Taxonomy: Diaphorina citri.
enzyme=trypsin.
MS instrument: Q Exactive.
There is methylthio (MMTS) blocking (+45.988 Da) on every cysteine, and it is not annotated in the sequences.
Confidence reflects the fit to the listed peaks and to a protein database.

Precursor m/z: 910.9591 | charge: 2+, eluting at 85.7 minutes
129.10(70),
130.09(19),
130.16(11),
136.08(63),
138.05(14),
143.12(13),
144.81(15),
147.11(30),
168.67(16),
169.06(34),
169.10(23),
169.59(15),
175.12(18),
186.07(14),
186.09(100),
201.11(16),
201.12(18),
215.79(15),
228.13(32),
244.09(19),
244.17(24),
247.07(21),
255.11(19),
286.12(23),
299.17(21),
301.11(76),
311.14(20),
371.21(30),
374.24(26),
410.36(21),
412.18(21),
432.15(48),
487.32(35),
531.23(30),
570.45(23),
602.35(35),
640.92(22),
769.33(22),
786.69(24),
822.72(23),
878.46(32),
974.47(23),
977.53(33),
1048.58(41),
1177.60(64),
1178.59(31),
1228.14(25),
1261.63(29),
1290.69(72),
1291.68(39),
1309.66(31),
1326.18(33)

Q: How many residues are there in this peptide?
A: Its length is 16 residues.

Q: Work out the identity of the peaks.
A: y_1 +K at 147.11; y_3 +NI at 374.24; y_4 +I at 487.32; y_5 +D at 602.35; y_7 +FE at 878.46; y_8 +V at 977.53; y_10 +EA at 1177.60; y_11 +I at 1290.69; b_2 +NA at 186.09; b_3 +D at 301.11; b_4 +M at 432.15; b_5 +V at 531.23; y_1-H2O at 129.10; y_1-NH3 at 130.09; b_2-NH3 at 169.06; internal IN at 228.13; internal DM at 247.07

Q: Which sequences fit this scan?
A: NADMVIEAVFEDINIK (0.99)

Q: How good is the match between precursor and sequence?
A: The computed m/z is 910.9586; the error is therefore +0.6 ppm.

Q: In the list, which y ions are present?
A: y1, y3, y4, y5, y7, y8, y10 and y11.